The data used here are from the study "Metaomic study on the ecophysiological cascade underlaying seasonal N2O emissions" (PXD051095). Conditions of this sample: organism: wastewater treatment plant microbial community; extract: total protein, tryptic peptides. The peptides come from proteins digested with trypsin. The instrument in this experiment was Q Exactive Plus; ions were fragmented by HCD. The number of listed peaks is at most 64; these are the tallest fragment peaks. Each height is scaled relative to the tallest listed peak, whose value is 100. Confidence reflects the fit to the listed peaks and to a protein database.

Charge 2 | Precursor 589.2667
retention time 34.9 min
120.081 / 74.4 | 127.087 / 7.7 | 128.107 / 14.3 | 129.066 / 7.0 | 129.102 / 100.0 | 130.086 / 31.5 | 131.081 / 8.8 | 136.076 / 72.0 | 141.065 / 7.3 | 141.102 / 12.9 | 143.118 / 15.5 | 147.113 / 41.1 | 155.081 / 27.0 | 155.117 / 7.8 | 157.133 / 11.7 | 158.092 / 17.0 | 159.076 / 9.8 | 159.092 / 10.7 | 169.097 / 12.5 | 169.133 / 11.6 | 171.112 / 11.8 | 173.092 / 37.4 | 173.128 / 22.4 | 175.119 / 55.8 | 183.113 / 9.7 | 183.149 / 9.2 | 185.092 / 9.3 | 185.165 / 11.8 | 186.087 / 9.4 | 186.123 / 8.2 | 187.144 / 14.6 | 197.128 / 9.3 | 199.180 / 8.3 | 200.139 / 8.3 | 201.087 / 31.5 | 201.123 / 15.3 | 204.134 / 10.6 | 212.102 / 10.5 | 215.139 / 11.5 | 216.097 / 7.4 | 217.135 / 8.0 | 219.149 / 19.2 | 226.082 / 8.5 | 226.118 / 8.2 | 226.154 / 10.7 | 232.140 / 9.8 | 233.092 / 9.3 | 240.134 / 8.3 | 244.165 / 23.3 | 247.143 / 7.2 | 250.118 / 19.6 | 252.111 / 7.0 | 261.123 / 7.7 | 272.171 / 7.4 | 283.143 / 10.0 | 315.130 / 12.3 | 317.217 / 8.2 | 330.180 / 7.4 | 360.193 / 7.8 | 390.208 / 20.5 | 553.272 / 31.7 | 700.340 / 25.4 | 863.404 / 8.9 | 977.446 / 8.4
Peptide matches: {"AENYFYGTGR": "99%"}
Elemental formula: C53H72N14O17
Theoretical neutral mass: 1176.5200 Da
Precursor mass error: -1.0 ppm
Intensity explained: 37%
Bonds covered: 7 of 9
Neutral mass: 1176.519 Da
Residues whose order the peaks leave open: A1-E2, G7-T8
Assignments: [(120.081, "imm(F)"), (136.076, "imm(Y)"), (158.092, "y(1)-NH3"), (173.092, "a(2)"), (175.119, "y(1)"), (201.087, "b(2)"), (216.097, "int. GTG"), (232.140, "y(2)"), (315.130, "b(3)"), (390.208, "y(4)"), (553.272, "y(5)"), (700.340, "y(6)"), (863.404, "y(7)"), (977.446, "y(8)")]